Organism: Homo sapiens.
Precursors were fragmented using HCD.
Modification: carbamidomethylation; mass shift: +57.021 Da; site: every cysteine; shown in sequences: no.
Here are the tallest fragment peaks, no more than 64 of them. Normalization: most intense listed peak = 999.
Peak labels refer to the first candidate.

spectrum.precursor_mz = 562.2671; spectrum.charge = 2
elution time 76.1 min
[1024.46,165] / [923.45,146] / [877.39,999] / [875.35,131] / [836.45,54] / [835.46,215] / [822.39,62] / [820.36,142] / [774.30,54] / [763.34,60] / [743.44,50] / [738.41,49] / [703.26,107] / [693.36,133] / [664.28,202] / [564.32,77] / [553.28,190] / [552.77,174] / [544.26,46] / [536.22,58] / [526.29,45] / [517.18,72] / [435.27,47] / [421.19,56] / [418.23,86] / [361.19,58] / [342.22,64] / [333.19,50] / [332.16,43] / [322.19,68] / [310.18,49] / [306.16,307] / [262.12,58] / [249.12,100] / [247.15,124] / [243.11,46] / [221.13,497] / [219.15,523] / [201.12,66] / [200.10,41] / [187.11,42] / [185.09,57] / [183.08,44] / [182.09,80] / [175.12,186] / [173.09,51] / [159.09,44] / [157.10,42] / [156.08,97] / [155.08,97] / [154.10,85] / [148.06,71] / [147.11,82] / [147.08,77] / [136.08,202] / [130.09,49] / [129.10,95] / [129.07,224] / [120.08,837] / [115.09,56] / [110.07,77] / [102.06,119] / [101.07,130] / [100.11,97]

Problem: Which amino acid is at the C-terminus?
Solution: R, arginine.

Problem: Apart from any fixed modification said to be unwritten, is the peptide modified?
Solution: None to report.

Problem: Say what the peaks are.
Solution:
175.12	y1+
306.16	y2+
421.19	y3+
536.22	y4+
664.28	y5+
763.34	y6+
820.36	y7+
877.39	y8+
1024.46	y9+
247.15	b2+
361.19	b4+
219.15	a2+
333.19	a4+
129.10	GV-CO internal
157.10	GV internal
262.12	FGG internal
101.07	imm(Q)
120.08	imm(F)

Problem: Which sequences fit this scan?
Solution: VFGGVQDDMR
Probability: 99%

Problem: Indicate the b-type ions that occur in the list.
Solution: b2 and b4.

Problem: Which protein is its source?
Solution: Aldehyde dehydrogenase X, mitochondrial (ALDH1B1, P30837), residues 402 to 411.

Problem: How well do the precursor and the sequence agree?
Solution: Compared with the calculated m/z (562.2637), the error amounts to +6.1 ppm.

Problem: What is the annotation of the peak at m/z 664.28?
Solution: The signal at m/z 664.28 is annotated y5+: the last 5 residues (QDDMR), charge 1+.